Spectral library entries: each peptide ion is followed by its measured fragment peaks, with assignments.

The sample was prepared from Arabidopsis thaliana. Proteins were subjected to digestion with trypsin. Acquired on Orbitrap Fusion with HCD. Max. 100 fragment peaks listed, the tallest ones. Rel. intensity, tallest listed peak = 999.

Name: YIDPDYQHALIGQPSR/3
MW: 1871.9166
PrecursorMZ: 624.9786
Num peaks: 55
110.070 37 Imm-H
119.048 24
126.454 19
128.045 24
136.075 942 Imm-Y
147.044 36
168.013 31
175.118 43 y1+
181.629 114
185.092 67 PS internal
195.957 28
213.087 111 DP internal
249.159 999 a2+
249.188 54
277.154 158 b2+
310.100 37
328.114 127 DPD internal
342.178 69 y3-NH3+
359.203 193 y3+
376.152 62 PDY internal
392.181 88 b3+
393.179 42
436.275 31
463.191 43
489.778 72 y9++
504.209 58 PDYQ internal
544.284 410 y5+
544.803 29 y10-H2O++
557.319 32
613.278 43
619.237 47
620.364 31
635.339 108 y11++
641.268 71 PDYQH internal
657.369 240 y6+
692.856 35 y12++
693.350 62
712.302 84 PDYQHA internal
726.383 44
732.869 58 y13-NH3++
733.394 56
741.380 514 y13++
741.881 588 y13++ M+1
770.455 215 y7+
790.384 59 y14-NH3++
798.891 180 y14++
799.394 281 y14++ M+1
825.386 70
827.334 65
841.490 378 y8+
855.916 38
938.461 45
940.410 61
978.547 326 y9+
1106.611 88 y10+
Conf.: secure, 99%

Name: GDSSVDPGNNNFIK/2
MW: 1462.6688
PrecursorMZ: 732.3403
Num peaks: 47
94.977 18
101.071 20
104.438 17
127.050 41
129.101 28 y1-H2O+
147.112 71 y1+
157.060 43 SS-H2O internal
159.112 34 SV-CO internal
170.783 26
172.673 23
173.055 92 b2+
175.072 42 SS internal
181.620 65
181.638 48
187.107 53 SV internal
209.091 35
242.076 48 b3-H2O+
256.128 41
260.088 47 b3+
260.198 35 y2+
293.088 41
302.134 45 SVD internal
308.575 33
311.098 136
329.109 134 b4-H2O+
335.920 29
347.126 32
383.162 61
389.170 48
400.181 63
410.167 32
428.176 79 b5-H2O+
452.238 119 y8++
480.180 73
497.199 35
610.564 32
616.283 46
627.253 54
644.280 77 PGNNNF internal
757.360 67
759.302 43
806.412 83 y7+
886.439 81 y8-NH3+
903.467 999 y8+
903.631 30
1018.497 221 y9+
1117.565 42 y10+
Conf.: secure, 99%

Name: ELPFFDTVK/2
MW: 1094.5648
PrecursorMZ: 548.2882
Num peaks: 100
84.045 44 Imm-E-H2O
84.082 75 Imm-K-NH3
86.097 400 Imm-L/I
87.056 33
94.826 30
102.056 54 a1+
105.067 50
110.073 168
120.082 196 Imm-F
129.067 27
129.104 108 y1-H2O+
130.052 55
130.066 25
130.088 69 y1-NH3+
136.077 48
141.067 30
143.120 212
147.078 103
147.115 138 y1+
159.094 54
169.099 39
170.119 36
171.114 40
173.130 25 TV-CO internal
175.121 47
181.064 21
181.631 84
183.152 72 LP-CO internal
197.131 242
199.073 28
201.126 28 TV internal
211.147 48 LP internal
215.117 42
215.142 859 a2+
216.101 83
217.137 361 PF-CO internal
223.158 124
225.127 68 b2-H2O+
230.115 28
231.047 116
231.100 26
232.047 27
243.138 100 b2+
245.132 215 PF internal
246.184 36 y2+
248.128 84
249.162 23
251.154 98
269.091 19
298.143 20
306.163 41
316.170 49
318.208 21
322.181 29 b3-H2O+
346.143 28 FDT-H2O internal
347.234 126 y3+
364.158 48 FDT internal
366.736 73
392.202 42 PFF internal
399.204 22
407.186 33
410.174 21 FFD internal
418.224 31 y7-H2O++
425.271 27
427.161 34
427.234 999 y7++
434.213 38
435.188 100
453.216 121
461.210 22
462.262 107 y4+
486.278 25
507.233 181 PFFD internal
508.229 33
511.225 21 FFDT internal
530.243 26
550.273 51
590.271 143
592.280 20
608.282 95 PFFDT internal
609.334 523 y5+
610.317 27
635.409 66
643.329 45
661.347 26
679.359 30
689.342 70
697.340 42
707.353 54 PFFDTV internal
718.342 22
732.464 290
738.391 27 y6-H2O+
754.367 24
756.405 594 y6+
819.390 34
835.449 33 y7-H2O+
853.460 701 y7+
865.419 33
868.415 39
982.458 53
Conf.: secure, 99%

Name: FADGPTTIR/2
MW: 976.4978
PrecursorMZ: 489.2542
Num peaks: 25
79.020 16
86.096 31 Imm-L/I
98.300 23
120.071 37
120.080 999 Imm-F
120.089 16
161.331 16
175.119 58 y1+
181.631 68
191.118 388 a2+
219.113 149 b2+
272.177 33
294.179 36 y5++
334.141 29 b3+
382.177 19
389.250 21 y3+
522.088 18
587.351 135 y5+
644.372 486 y6+
644.483 35
678.326 28
741.378 25
759.399 484 y7+
812.424 31 y8-H2O+
830.436 194 y8+
Conf.: secure, 99%

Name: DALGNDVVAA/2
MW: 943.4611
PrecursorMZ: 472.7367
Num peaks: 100
86.096 549 Imm-L/I
88.039 47 a1+
90.055 229 y1+
115.086 25
141.066 51
143.118 76 LG-CO internal
157.133 259 AL-CO internal
159.076 357 a2+
161.092 999 y2+
171.112 157 LG internal
171.149 34 VV-CO internal
172.072 31 GN internal
175.119 27
181.623 19
183.112 30
185.128 71 AL internal
187.071 303 b2+
187.108 46 DV-CO internal
199.144 28 VV internal
213.123 20
215.102 48 DV internal
230.077 59 ND internal
239.066 24
241.118 64
242.149 32 y3-H2O+
254.149 21
255.134 24
260.160 38 y3+
270.072 21
270.145 28
272.160 25 a3+
285.155 48 LGN internal
286.139 66
287.098 234 GND internal
293.627 22
300.155 177 b3+
314.170 36 DVV internal
323.135 28
329.147 71 NDV internal
340.163 20
341.145 96
343.161 23
354.201 38
355.161 31
357.176 82 b4+
358.172 80
368.156 23
369.140 110
382.171 40
383.156 35
386.167 143 GNDV internal
399.223 28
400.182 267 LGND internal
401.167 31
411.220 22
412.182 32
426.197 45
440.176 35
454.229 62
457.240 23
458.307 58
459.310 60
466.154 19
468.208 35
481.238 21
482.222 43
484.166 30
485.234 39
499.250 67
501.191 24
511.247 21
523.215 24
525.265 53
527.208 29
541.221 21
551.216 42
553.275 43
555.201 57
568.239 73 b6-H2O+
569.220 105 b6-NH3+
570.292 19 y6-H2O+
572.228 28
579.240 25
586.245 375 b6+
596.266 20
598.317 28
622.281 50
639.306 24
640.291 115
644.367 21
645.371 47
650.276 39
657.316 65 a7+
667.302 62 b7-H2O+
668.287 139 b7-NH3+
685.312 157 b7+
759.395 66
760.398 219
767.355 23 b8-NH3+
784.379 22 b8+
Conf.: secure, 99%